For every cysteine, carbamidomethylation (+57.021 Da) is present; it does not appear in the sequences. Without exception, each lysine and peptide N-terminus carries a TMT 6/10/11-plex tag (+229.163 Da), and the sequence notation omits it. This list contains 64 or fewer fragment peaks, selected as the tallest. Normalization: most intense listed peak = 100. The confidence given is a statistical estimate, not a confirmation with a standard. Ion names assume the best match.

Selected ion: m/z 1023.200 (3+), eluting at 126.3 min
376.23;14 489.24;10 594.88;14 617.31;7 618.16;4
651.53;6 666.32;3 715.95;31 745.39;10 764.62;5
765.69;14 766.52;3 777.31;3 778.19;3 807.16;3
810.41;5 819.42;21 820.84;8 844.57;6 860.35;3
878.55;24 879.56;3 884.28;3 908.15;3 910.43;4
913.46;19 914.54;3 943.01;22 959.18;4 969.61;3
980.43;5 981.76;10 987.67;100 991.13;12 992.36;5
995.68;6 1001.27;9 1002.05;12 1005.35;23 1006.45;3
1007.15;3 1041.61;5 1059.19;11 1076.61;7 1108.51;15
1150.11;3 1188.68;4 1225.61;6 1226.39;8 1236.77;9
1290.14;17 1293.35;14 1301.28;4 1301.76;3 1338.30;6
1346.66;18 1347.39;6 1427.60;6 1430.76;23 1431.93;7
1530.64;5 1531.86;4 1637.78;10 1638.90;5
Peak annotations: none made
Top hit: unknown
Measured neutral mass: 3066.578 Da

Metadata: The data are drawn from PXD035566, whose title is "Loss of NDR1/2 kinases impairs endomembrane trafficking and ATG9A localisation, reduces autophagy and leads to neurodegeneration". The sample under study is from Mus musculus. Experimental condition: strain: C57BL/6J background; material: hippocampus; time: postnatal day 20; extract: total proteome (phospho-enrichment flow-through), high-pH reversed-phase fraction; tmt mix: 5 control and 5 Ndr1/2 double knockout hippocampi; fraction: high-pH fraction 4. Proteolytic enzyme: trypsin. Mass spectrometer: Orbitrap Eclipse. Fragmentation method: CID. Fragment tolerance: 0.5 m/z.